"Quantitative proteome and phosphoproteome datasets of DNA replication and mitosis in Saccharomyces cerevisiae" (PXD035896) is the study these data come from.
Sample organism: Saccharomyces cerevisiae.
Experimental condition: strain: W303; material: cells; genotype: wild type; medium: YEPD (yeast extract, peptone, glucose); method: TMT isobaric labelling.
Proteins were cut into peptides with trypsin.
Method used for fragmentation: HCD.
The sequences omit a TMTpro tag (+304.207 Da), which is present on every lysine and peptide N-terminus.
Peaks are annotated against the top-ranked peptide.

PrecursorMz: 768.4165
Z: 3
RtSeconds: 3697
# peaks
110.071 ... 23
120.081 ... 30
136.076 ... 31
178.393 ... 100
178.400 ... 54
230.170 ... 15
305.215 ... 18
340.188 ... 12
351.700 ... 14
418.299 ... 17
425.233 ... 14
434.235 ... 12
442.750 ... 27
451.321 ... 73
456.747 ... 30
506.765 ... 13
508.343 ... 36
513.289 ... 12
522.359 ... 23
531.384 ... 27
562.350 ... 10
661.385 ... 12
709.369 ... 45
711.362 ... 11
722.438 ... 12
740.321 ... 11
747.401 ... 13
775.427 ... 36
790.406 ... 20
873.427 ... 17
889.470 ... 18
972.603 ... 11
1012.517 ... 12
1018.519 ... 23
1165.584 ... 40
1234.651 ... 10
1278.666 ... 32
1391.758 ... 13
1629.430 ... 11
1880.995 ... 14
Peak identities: {"y7": 790.406, "y8": 889.470, "y9": 1018.519, "y10": 1165.584, "y11": 1278.666, "y12": 1391.758, "b3": 661.385, "b4": 775.427, "b5^2": 456.747, "b6^2": 513.289, "Imm-H": 110.071, "Imm-F": 120.081, "cleaved tag": 305.215}
Sequence: DLQNHLLFEVATEVTNR
Est. probability: 95%
Mods: only the fixed ones
Bond coverage: 8 of 16
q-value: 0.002
Source protein: Glycogen [starch] synthase isoform 1 (GSY1, P23337)
Residues: 4-20
Organism: Saccharomyces cerevisiae
Order not shown by the fragments: D1-Q3, A11-R17